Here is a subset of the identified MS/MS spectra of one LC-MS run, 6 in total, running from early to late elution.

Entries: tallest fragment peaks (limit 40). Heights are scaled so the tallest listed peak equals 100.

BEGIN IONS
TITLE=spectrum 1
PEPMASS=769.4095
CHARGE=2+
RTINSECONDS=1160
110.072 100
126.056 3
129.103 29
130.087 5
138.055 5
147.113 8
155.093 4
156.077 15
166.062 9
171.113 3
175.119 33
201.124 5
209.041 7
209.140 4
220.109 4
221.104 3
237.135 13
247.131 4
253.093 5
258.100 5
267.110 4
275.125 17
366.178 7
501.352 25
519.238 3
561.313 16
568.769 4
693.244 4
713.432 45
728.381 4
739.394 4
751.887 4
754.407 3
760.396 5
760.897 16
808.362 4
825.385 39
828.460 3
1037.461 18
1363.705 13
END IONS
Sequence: SLSEHRDPDVVKR
Est. probability: 0.99
Backbone bonds with an ion: 7 of 12 | Measured neutral mass: 1536.804 Da | Stretches of unproven order: S1-L2, S3-E4, H5-R6, P8-D9, V11-K12
Fragment annotation:
imm(H): 110.072
y1: 175.119
b2: 201.124
internal-EH: 267.110
y4: 501.352
b9++: 519.238
y9++: 561.313
b10++: 568.769
y6: 713.432
parent-H2O++: 760.396
parent-NH3++: 760.897
b7-NH3: 808.362
b7: 825.385
y7: 828.460
b9: 1037.461
b12: 1363.705

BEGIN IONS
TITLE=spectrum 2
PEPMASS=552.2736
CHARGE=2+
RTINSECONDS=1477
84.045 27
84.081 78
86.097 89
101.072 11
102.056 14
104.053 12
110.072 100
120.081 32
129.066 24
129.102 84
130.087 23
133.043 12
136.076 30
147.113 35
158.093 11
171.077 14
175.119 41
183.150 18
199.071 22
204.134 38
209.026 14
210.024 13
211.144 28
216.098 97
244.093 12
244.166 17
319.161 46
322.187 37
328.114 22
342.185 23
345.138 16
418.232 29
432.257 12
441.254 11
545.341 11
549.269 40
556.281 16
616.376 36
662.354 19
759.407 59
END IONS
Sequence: TNEPIMVDGK
Est. probability: 0.99
Backbone bonds with an ion: 8 of 9 | Species: Trichuris suis | Measured neutral mass: 1102.533 Da | Stretches of unproven order: T1-N2
Fragment annotation:
imm(E-H2O): 84.045
imm(K-NH3): 84.081
imm(L/I): 86.097
imm(E): 102.056
imm(M): 104.053
y1-H2O: 129.102
y1-NH3: 130.087
y1: 147.113
internal-PI-CO: 183.150
b2-NH3: 199.071
y2: 204.134
internal-PI: 211.144
b2: 216.098
internal-NE: 244.093
y3: 319.161
b3-NH3: 328.114
internal-PIM: 342.185
b3: 345.138
y4: 418.232
internal-PIMV: 441.254
y5: 549.269
internal-PIMVD: 556.281
y6: 662.354
y7: 759.407

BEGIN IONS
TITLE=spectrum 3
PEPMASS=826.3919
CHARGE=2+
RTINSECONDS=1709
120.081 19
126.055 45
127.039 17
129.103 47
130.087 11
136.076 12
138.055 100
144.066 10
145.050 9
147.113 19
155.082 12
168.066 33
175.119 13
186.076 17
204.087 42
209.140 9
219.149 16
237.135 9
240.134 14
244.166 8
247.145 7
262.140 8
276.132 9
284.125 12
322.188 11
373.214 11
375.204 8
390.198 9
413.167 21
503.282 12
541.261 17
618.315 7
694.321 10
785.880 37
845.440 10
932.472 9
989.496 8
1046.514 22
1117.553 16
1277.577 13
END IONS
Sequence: VFQC(cam)AGGSGGLDIQDK
Est. probability: 0.99
Backbone bonds with an ion: 12 of 15 | Species: Trichuris suis | Measured neutral mass: 1650.769 Da | Stretches of unproven order: V1-F2, G9-L11
Fragment annotation:
imm(F): 120.081
y1-H2O: 129.103
y1-NH3: 130.087
y1: 147.113
a2: 219.149
b2: 247.145
y2: 262.140
b3: 375.204
y3: 390.198
y4: 503.282
y5: 618.315
y14-H2O++: 694.321
y8: 845.440
y9: 932.472
y10: 989.496
y11: 1046.514
y12: 1117.553
y13: 1277.577

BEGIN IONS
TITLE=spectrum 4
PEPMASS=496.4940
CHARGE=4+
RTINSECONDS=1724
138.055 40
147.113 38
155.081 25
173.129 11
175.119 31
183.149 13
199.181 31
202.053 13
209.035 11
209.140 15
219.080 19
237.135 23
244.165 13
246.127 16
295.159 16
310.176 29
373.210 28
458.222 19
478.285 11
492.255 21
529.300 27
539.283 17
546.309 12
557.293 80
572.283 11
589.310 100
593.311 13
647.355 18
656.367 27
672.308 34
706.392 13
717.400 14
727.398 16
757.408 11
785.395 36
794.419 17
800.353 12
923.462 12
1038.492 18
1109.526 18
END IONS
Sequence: KAEEVVAM(ox)ADEFTHVYK
Est. probability: 0.99
Backbone bonds with an ion: 12 of 16 | Species: Trichuris suis | Measured neutral mass: 1981.947 Da | Stretches of unproven order: K1-E4, H14-V15
Fragment annotation:
y1: 147.113
y2: 310.176
b4: 458.222
a5: 529.300
b5-H2O: 539.283
y4: 546.309
b5: 557.293
y5: 647.355
b6: 656.367
b7: 727.398
y6: 794.419
y7: 923.462
y8: 1038.492
y9: 1109.526
Looks chimeric with: LSHGYNIIPPGYR, charge 3, m/z 496.27; its peaks: y1 175.119, y4 492.255, y5 589.310, b6 672.308, b7 785.395

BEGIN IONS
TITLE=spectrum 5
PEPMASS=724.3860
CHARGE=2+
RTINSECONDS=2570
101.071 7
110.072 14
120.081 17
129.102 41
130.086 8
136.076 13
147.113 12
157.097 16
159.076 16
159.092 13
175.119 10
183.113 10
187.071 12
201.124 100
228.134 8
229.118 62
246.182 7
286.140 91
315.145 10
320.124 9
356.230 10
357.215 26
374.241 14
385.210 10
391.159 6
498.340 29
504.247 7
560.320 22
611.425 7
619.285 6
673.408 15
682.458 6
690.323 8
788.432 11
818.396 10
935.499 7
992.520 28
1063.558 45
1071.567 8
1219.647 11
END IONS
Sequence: DIGVAGFDLWQVK
Est. probability: 0.99
Backbone bonds with an ion: 11 of 12 | Species: Trichuris suis | Measured neutral mass: 1446.757 Da | Stretches of unproven order: D1-I2
Fragment annotation:
imm(Q): 101.071
imm(F): 120.081
y1-H2O: 129.102
y1-NH3: 130.086
y1: 147.113
internal-GV: 157.097
imm(W): 159.092
a2: 201.124
internal-QV: 228.134
b2: 229.118
y2: 246.182
b3: 286.140
internal-WQ: 315.145
internal-GFD: 320.124
y3-H2O: 356.230
y3-NH3: 357.215
y3: 374.241
b4: 385.210
internal-AGFD: 391.159
y4: 560.320
y5: 673.408
y6: 788.432
y7: 935.499
y8: 992.520
y9: 1063.558
y11: 1219.647

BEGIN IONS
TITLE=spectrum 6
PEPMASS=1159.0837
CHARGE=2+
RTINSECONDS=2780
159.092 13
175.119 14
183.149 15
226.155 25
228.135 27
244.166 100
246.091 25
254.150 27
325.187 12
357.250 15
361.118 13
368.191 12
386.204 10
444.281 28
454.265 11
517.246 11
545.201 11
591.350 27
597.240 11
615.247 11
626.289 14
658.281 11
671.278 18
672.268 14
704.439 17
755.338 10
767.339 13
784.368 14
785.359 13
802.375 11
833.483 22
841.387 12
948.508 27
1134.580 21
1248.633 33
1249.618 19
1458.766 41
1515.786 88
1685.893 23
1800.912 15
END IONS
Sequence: GTINMDGLGPINWDELFSLPK
Est. probability: 0.99
Backbone bonds with an ion: 14 of 20 | Species: Trichuris suis | Measured neutral mass: 2316.153 Da | Stretches of unproven order: G1-N4, G7-L8, P10-I11, P20-K21
Fragment annotation:
imm(W): 159.092
y2-H2O: 226.155
internal-IN: 228.135
y2: 244.166
internal-NM: 246.091
b3-H2O: 254.150
internal-PIN: 325.187
y3: 357.250
internal-NMD: 361.118
b4-H2O: 368.191
b4: 386.204
y4: 444.281
b5: 517.246
internal-NWDE: 545.201
y5: 591.350
b6-NH3: 615.247
b7-H2O: 671.278
b7-NH3: 672.268
y6: 704.439
internal-PINWDE: 755.338
b8-H2O: 784.368
b8-NH3: 785.359
b8: 802.375
y7: 833.483
b9-H2O: 841.387
y8: 948.508
y9: 1134.580
y10: 1248.633
y12: 1458.766
y13: 1515.786
y15: 1685.893
y16: 1800.912

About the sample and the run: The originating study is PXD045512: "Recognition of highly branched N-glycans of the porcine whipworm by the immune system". Taxonomy: Trichuris suis. The digestion used trypsin. The mass spectrometer used for acquisition was Q Exactive.